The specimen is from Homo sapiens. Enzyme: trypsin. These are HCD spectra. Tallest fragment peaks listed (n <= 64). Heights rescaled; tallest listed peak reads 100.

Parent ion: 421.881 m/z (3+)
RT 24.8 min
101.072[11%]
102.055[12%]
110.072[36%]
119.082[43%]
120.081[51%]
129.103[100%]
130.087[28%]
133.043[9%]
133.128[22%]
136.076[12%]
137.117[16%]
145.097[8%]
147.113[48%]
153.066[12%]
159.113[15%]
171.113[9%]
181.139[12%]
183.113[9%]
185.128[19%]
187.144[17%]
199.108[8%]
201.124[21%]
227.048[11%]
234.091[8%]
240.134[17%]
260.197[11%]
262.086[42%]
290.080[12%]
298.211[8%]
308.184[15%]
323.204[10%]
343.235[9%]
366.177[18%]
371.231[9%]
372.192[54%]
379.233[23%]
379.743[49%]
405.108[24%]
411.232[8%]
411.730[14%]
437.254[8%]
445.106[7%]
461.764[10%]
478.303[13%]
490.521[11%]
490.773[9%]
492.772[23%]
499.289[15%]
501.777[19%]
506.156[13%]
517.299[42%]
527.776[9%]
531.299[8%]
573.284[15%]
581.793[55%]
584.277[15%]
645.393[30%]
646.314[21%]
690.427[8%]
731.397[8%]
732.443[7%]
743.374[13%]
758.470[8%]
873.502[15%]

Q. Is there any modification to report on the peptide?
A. Yes. On the peptide: carbamidomethylation on C2.

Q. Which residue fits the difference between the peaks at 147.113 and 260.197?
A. Peak-to-peak difference 113.084; matches leucine or isoleucine (L/I), residue mass 113.084.

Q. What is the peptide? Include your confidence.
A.
- TC[Carbamidomethyl]EDLKEQLK | 0.99

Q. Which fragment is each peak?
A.
Imm-Q 101.072
Imm-E 102.055
y1-H2O 129.103
y1-NH3 130.087
Imm-C(cam) 133.043
y1 147.113
a2 234.091
y2 260.197
b2 262.086
y5++ 323.204
y3-NH3 371.231
y6++ 379.743
internal C[Carbamidomethyl]ED 405.108
y7++ 437.254
y8-H2O++ 492.772
y4-H2O 499.289
y8++ 501.777
b4 506.156
y4 517.299
y9-NH3++ 573.284
y9++ 581.793
y5 645.393
y7 873.502

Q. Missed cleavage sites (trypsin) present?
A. The number of missed sites is 1: after K6.

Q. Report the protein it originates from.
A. Serologically defined colon cancer antigen 8 (SDCCAG8, Q86SQ7), residues 256 to 265.

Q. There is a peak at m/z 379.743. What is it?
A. m/z: 379.743 | Ion: y6++ | Description: the last 6 residues (LKEQLK), charge 2+

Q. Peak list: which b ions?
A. b2 and b4.